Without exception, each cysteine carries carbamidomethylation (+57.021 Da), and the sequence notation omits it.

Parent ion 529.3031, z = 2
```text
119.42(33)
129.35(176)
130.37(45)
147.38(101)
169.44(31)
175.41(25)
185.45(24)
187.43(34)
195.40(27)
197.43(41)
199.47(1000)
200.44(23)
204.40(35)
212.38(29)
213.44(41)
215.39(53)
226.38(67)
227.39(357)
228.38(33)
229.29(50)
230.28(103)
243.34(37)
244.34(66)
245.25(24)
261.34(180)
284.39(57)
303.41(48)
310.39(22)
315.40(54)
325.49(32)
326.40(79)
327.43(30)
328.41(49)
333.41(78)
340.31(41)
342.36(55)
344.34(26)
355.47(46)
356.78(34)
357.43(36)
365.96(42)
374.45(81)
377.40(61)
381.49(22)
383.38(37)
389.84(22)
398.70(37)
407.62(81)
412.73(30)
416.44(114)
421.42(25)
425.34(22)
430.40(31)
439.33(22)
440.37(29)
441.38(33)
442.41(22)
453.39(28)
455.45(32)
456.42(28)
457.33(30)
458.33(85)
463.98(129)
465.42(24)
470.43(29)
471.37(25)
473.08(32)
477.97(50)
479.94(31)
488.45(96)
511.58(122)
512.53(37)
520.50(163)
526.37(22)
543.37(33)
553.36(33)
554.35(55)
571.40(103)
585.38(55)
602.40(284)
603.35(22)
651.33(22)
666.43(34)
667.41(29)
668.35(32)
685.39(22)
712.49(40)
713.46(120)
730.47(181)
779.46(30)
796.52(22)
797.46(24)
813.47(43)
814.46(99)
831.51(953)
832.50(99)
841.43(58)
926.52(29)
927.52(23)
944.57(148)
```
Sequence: LLTQNNLNK, likely, 80% / LITQNNINK, unlikely, 20%
Ion assignments (top candidate):
147.38 → y1 +K
261.34 → y2 +N
374.45 → y3 +L
488.45 → y4 +N
602.40 → y5 +N
730.47 → y6 +Q
831.51 → y7 +T
416.44 → y7++
944.57 → y8 +L
227.39 → b2 +LL
328.41 → b3 +T
129.35 → y1-H2O
713.46 → y6-NH3
814.46 → y7-NH3
407.62 → y7-H2O++
463.98 → y8-H2O++
310.39 → b3-H2O
199.47 → a2
520.50 → precursor-H2O++
603.35 → y5 isotope
832.50 → y7 isotope

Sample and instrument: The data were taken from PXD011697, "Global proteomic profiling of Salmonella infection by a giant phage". Conditions of this sample: organism: Salmonella enterica serovar Typhimurium; material: cells; medium: M9CA medium with glucose. The enzyme used for digestion was trypsin. These spectra were measured on Orbitrap Fusion Lumos. Fragment m/z values are accurate only to about 0.5.